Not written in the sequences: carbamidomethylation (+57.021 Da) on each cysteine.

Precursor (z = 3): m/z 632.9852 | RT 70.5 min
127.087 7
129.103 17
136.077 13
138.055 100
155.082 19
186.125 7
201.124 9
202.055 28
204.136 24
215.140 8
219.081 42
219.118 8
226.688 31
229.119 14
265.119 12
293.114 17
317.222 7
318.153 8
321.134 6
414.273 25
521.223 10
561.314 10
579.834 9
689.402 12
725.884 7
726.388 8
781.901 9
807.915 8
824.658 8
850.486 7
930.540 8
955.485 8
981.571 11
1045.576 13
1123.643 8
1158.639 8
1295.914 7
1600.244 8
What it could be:
* AM(ox)VEYEIDLQKM(ox)PLGK	firm, 99%
Modified residues: oxidation on M2 and oxidation on M12
Elemental formula: C83H137N19O27S2
Calculated mass: 1895.9373 Da
Share of listed intensity explained: 48%
Cleavages seen: 11 of 15
Taxon: Homo sapiens
Peaks accounted for:
m/z 219.081: b2+
m/z 414.273: y4+
m/z 204.136: y2+
m/z 155.082: b2-CH4SO+
m/z 129.103: y1-H2O+
m/z 136.077: imm Y
m/z 1045.576: y9+
m/z 689.402: y6+
m/z 981.571: y9-CH4SO+
m/z 521.223: internal VEYE
m/z 561.314: y5+
m/z 579.834: y10++
m/z 781.901: y13-NH3++
m/z 318.153: b3+
m/z 726.388: y12++ 13C
m/z 1158.639: y10+
m/z 930.540: y8+
m/z 186.125: y2-H2O+
m/z 317.222: y3+
m/z 725.884: y12++

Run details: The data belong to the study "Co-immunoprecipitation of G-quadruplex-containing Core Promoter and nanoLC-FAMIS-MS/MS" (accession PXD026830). Taxon: Homo sapiens. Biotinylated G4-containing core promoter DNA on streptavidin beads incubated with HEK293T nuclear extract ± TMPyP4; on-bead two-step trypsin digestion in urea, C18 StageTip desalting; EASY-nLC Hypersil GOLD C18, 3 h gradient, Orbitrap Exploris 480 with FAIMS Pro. Sample conditions: strain: HEK293T; material: nuclear extract; extract: pull-down with biotinylated G4-containing core promoter DNA; treatment: TMPyP4; dose: 20 µM. Digestion enzyme: trypsin. Spectra were acquired by HCD fragmentation; the instrument was Orbitrap Exploris 480.